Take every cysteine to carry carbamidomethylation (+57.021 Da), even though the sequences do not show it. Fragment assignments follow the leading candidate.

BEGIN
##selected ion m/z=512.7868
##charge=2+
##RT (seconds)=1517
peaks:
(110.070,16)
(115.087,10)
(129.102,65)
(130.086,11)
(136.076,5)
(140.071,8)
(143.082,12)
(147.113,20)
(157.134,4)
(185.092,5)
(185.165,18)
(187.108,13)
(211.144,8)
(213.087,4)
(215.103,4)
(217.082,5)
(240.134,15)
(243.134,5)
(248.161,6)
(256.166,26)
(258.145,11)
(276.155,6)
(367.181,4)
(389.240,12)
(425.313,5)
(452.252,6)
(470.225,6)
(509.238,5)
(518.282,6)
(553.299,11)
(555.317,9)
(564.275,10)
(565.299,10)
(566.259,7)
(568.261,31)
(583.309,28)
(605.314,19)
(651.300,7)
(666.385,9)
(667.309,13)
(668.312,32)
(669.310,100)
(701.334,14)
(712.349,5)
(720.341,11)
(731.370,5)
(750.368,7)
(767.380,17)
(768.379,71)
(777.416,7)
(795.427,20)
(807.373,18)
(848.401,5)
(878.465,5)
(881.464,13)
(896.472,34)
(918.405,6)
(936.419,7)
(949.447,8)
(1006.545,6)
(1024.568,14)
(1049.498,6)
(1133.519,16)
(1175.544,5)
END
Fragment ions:
147.11: y1 +K
248.16: y2 +T
452.25: y4 +GF
553.30: y5 +T
666.39: y6 +I
795.43: y7 +E
896.47: y8 +T
777.42: b7
878.47: b8 +T
129.10: y1-H2O
130.09: y1-NH3
555.32: b5-H2O
1024.57: p
First choice: KTEITGFTK (very high)
Mods: none | Formula: C46H77N11O15 | Precursor error: -1.0 ppm | Explained intensity: 24% | Backbone bonds with an ion: 7 of 8 | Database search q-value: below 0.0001 | Observed mass: 1023.559 Da | Residues the ladder does not order: G6-F7
Probable second peptide in the scan: ETEKIESDSELEK (3+, m/z 512.92): y2 276.16, y3 389.24, y4 518.28, y5 605.31, y6 720.34, y7 807.37, y8 936.42, y9 1049.50

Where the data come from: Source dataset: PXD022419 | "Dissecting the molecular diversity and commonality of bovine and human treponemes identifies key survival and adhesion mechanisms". The sample: organism: Treponema phagedenis; material: cell pellet. Protease used: trypsin. Run on Q Exactive.